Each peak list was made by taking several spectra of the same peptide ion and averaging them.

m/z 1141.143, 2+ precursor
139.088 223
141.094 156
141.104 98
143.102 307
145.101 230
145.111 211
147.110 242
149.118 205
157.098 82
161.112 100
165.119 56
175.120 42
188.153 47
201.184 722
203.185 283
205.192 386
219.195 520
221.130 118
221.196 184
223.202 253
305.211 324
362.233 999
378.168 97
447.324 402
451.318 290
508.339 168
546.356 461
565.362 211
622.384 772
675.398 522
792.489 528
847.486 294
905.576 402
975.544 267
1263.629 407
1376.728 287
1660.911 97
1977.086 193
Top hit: [iTRAQ8plex]-GIAETAQC[Carbamidomethyl]GAILGIGGGK[iTRAQ8plex]
Estimated confidence: high
PTMs: an iTRAQ 8-plex tag on the N-terminus, carbamidomethylation on C8 and an iTRAQ 8-plex tag on K18
Calculated monoisotopic mass: 2280.2721 Da
Explained intensity: 57%
Protein: Glycerol dehydrogenase (gldA, P0A9S5)
Taxon: Escherichia coli
Order taken from the database: I2-A3, T5-A6, C8-A10, G13-I14
Annotated peaks: 305.21 is tag ion | 362.23 is b1+ | 447.32 is a2+ | 451.32 is y1+ | 508.34 is y2+ | 546.36 is b3+ | 565.36 is y3+ | 622.38 is y4+ | 675.40 is b4+ | 792.49 is y6+ | 847.49 is b6+ | 905.58 is y7+ | 975.54 is b7+ | 1263.63 is b10+ | 1376.73 is b11+

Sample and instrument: Sample species: Escherichia coli. Fragmentation = HCD.